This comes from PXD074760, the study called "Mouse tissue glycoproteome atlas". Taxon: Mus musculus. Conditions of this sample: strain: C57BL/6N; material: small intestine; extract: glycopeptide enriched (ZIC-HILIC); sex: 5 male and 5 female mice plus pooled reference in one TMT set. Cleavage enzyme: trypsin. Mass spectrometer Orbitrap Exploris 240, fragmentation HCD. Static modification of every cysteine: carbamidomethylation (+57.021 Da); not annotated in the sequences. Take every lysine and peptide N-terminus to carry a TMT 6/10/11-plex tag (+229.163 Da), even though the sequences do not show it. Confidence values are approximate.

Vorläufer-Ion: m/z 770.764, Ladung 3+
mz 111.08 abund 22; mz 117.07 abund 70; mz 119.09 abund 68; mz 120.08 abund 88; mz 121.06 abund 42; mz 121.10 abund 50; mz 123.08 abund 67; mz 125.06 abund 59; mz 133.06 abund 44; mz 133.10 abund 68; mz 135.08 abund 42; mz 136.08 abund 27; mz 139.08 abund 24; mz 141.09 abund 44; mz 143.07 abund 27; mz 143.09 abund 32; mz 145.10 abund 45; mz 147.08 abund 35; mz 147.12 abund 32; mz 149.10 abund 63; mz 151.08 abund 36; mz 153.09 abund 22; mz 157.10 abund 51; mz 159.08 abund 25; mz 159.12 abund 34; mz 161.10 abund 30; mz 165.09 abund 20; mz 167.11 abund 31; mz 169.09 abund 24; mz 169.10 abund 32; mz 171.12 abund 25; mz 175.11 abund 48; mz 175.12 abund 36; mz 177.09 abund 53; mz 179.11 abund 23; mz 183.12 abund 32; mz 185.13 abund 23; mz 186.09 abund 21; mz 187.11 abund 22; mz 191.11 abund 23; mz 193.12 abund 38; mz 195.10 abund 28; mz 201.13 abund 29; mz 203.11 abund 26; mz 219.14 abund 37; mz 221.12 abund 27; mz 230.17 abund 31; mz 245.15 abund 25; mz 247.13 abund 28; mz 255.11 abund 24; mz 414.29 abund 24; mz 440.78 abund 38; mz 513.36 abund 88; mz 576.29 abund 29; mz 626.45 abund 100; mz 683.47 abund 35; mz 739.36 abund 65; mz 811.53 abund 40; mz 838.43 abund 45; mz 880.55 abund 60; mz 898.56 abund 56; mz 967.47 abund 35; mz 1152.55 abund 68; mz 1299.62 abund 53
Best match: IAVIGQSLFGQEVYCQLR
Match confidence: 99%
Mods: only the fixed ones; Molecular formula: C101[13C]4H169N26[15N]O29S; Monoisotopic mass: 2309.2405 Da; Matched intensity: 34%; Bonds covered: 13 of 17; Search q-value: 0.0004; From protein: Cytosolic 10-formyltetrahydrofolate dehydrogenase (Aldh1l1, Q8R0Y6); Taxon: Mus musculus
Peak assignments:
626.45 → b4
513.36 → b3
120.08 → imm F
1152.55 → y9
739.36 → y5
880.55 → b7-H2O
898.56 → b7
1299.62 → y10
838.43 → y6
811.53 → b6
175.12 → y1
683.47 → b5
967.47 → y7
230.17 → intact tag
576.29 → y4
136.08 → imm Y
414.29 → b2